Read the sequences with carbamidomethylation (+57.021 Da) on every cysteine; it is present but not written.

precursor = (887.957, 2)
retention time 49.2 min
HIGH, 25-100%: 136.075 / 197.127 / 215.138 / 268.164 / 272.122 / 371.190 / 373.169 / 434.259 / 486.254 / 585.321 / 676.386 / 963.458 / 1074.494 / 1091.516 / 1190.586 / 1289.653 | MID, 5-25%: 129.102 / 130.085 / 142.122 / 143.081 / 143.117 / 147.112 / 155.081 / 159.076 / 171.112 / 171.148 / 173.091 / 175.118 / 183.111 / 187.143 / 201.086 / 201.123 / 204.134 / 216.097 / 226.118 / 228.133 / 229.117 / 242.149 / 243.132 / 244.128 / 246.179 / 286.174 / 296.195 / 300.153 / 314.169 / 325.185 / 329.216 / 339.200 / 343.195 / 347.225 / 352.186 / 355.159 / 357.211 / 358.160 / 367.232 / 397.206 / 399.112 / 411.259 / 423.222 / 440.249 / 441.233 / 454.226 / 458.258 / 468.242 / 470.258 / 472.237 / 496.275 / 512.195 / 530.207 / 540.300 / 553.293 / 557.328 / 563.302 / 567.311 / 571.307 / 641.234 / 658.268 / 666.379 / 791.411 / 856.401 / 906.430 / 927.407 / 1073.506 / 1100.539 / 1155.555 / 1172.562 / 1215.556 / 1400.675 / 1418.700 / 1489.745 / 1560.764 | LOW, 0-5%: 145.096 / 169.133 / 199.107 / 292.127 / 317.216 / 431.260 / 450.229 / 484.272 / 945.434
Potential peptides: {"LTAAEVVQGDDLESTVK": 0.99}
PTMs: none
Calculated mass: 1773.8996 Da
Bonds covered: 15 of 16
Source protein: Alanine--tRNA ligase (PTTT1_LOCUS14719, A0A8J9T9Q1)
Protein positions: 601-617
Taxon: Phaeodactylum tricornutum
Fragment assignments:
129.102 → y1-H2O
130.085 → y1-NH3
143.081 → internal-AA
145.096 → internal-TA-CO
147.112 → y1
155.081 → internal-TA-H2O
173.091 → internal-TA
183.111 → internal-TV-H2O
187.143 → a2
197.127 → b2-H2O
201.086 → internal-AE
201.123 → internal-TV
215.138 → b2
226.118 → internal-TAA-H2O
228.133 → internal-VQ
229.117 → internal-EV
243.132 → internal-LE
244.128 → internal-TAA
246.179 → y2
268.164 → b3-H2O
272.122 → internal-AAE
286.174 → b3
300.153 → internal-AEV
329.216 → y3-H2O
339.200 → b4-H2O
347.225 → y3
357.211 → b4
358.160 → internal-DLE
371.190 → internal-AAEV
373.169 → internal-TAAE
434.259 → y4
458.258 → a5
468.242 → b5-H2O
486.254 → b5
557.328 → a6
563.302 → y5
567.311 → b6-H2O
585.321 → b6
666.379 → b7-H2O
676.386 → y6
791.411 → y7
906.430 → y8
963.458 → y9
1073.506 → y10-H2O
1074.494 → y10-NH3
1091.516 → y10
1190.586 → y11
1289.653 → y12
1400.675 → y13-H2O
1418.700 → y13
1560.764 → y15

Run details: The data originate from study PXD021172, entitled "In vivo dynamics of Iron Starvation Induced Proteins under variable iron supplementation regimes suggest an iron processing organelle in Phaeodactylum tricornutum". Taxonomy: Phaeodactylum tricornutum. The sample: material: cells. The digestion used trypsin. What were the spectra measured on? Q Exactive Plus.